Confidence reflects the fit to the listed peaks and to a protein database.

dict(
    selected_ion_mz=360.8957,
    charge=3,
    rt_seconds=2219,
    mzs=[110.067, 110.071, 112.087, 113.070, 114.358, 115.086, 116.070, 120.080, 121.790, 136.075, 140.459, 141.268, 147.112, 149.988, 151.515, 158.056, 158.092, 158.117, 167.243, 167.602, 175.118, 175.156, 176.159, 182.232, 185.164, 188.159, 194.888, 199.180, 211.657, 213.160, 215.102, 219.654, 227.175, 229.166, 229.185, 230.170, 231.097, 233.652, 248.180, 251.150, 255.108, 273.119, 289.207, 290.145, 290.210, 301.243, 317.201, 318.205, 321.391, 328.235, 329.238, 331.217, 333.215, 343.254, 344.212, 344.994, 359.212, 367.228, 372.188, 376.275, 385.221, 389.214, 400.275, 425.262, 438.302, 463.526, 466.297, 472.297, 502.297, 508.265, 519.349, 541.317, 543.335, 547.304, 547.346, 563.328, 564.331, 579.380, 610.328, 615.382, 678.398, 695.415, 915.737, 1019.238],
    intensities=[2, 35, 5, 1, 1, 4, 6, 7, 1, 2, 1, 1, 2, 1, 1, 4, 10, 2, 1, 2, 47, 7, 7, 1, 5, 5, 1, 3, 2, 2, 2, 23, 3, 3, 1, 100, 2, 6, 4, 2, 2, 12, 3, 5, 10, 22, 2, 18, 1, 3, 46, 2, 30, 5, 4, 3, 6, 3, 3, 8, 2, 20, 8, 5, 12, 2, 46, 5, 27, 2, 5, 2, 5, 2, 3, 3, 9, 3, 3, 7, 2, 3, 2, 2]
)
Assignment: [TMT6plex]-VHLLVDR [firm, 99%]
Modifications: a TMT 6/10/11-plex tag on the N-terminus
Formula: C46[13C]4H86N13[15N]O12
Precursor neutral mass: 1079.665 Da
Residues the ladder does not order: none
Peak annotations: y1 +R 175.118, y2 +D 290.145, y3 +V 389.214, y4 +L 502.297, y5 +L 615.382, b1 +[TMT6plex]-V 329.238, b2 +H 466.297, b2^2 233.652, b3 +L 579.380, y1-17 158.092, y2-17 273.119, y3-17 372.188, a1 301.243, a2 438.302, internal-LV-28 185.164, internal-LL-28 199.180, internal-LV 213.160, internal-VD 215.102, internal-LL 227.175, internal-HL 251.150, imm(H) 110.071, imm(R-17) 112.087, tag ion 230.170

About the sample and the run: In terms of species, the sample is from Felis catus. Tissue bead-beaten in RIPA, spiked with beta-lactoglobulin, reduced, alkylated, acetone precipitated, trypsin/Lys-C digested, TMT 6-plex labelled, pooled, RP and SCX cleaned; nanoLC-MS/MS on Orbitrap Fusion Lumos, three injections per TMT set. Sample conditions: material: kidney cortex. Protease used: trypsin. For these measurements the instrument was Orbitrap Fusion Lumos.